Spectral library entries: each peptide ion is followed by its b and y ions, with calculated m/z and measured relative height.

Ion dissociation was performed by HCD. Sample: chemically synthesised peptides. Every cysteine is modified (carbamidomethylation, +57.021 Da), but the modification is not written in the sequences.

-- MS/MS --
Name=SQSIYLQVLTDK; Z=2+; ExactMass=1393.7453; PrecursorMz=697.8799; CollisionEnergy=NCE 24
Mass int assignment
147.113 2.00 y1+
216.098 73.00 b2+
262.140 5.00 y2+
303.130 22.00 b3+
363.187 18.01 y3+
416.214 7.00 b4+
476.271 12.00 y4+
490.277 2.00 y8++
575.340 9.00 y5+
579.277 5.00 b5+
590.335 2.00 y10++
654.364 2.00 y11++
692.361 3.00 b6+
703.398 20.00 y6+
816.483 30.00 y7+
820.420 1.00 b7+
919.488 4.00 b8+
979.546 87.01 y8+
1032.572 3.00 b9+
1092.630 26.00 y9+
1179.662 100.00 y10+

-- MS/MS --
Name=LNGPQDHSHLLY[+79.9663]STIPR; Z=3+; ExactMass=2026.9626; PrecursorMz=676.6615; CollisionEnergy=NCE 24
Mass int assignment
228.134 24.24 b2+
272.172 17.17 y2+
285.156 7.07 b3+
465.228 8.08 y7++
493.726 11.11 b9++
521.770 11.11 y8++
550.268 26.26 b10++
573.336 14.14 y5+
590.300 2.02 y9++
606.810 20.19 b11++
625.294 3.03 b6+
633.816 7.07 y10++
702.345 16.16 y11++
728.324 10.10 b12++
759.859 12.12 y12++
816.365 23.22 y6+
849.385 3.03 b8+
872.414 32.32 y14++
900.925 100.00 y15++
929.449 14.14 y7+
957.947 19.18 y16++
986.444 6.06 b9+
1042.533 7.07 y8+

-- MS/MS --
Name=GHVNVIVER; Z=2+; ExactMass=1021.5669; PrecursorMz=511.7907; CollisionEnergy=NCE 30
Mass int assignment
175.119 10.00 y1+
195.088 100.00 b2+
294.156 31.01 b3+
304.162 3.00 y2+
403.230 6.00 y3+
408.199 7.00 b4+
483.280 15.00 y8++
507.267 10.00 b5+
516.314 20.00 y4+
615.382 14.00 y5+
620.352 2.00 b6+
719.420 1.00 b7+
729.425 77.98 y6+
828.494 83.01 y7+
848.462 1.00 b8+

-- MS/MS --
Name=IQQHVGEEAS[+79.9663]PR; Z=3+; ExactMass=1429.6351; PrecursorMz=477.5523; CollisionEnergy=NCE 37
Mass int assignment
175.119 24.00 y1+
242.150 8.00 b2+
272.172 100.00 y2+
370.208 4.00 b3+
439.170 2.00 y3+
507.267 6.00 b4+
510.207 2.00 y4+
531.224 2.00 y9++
639.250 2.00 y5+
768.292 1.00 y6+
825.314 11.00 y7+
924.382 4.00 y8+
1061.441 1.00 y9+

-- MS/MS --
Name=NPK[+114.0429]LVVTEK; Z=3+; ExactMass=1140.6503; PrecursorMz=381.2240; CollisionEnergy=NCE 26
Mass int assignment
147.113 56.98 y1+
212.103 14.00 b2+
238.639 10.00 y4++
276.155 23.00 y2+
377.203 75.98 y3+
433.758 10.00 b7++
454.241 13.00 b3+
476.271 100.00 y4+
514.311 27.00 y8++
567.325 16.00 b4+
575.340 35.01 y5+
666.393 8.00 b5+
688.424 22.00 y6+

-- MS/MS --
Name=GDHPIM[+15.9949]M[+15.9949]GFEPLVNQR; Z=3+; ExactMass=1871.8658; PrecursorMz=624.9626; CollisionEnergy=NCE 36
Mass int assignment
175.119 8.00 y1+
303.178 4.00 y2+
310.115 12.00 b3+
334.147 6.00 b6++
363.716 15.00 y6++
407.167 3.00 b4+
407.665 5.00 b7++
417.220 15.00 y3+
436.175 6.00 b8++
516.289 31.01 y4+
520.251 10.00 b5+
629.373 22.00 y5+
667.287 10.00 b6+
726.426 100.00 y6+
814.322 2.00 b7+
855.468 18.01 y7+
871.344 12.00 b8+
1002.537 3.00 y8+
1018.412 3.00 b9+
1059.558 2.00 y9+
1147.455 2.00 b10+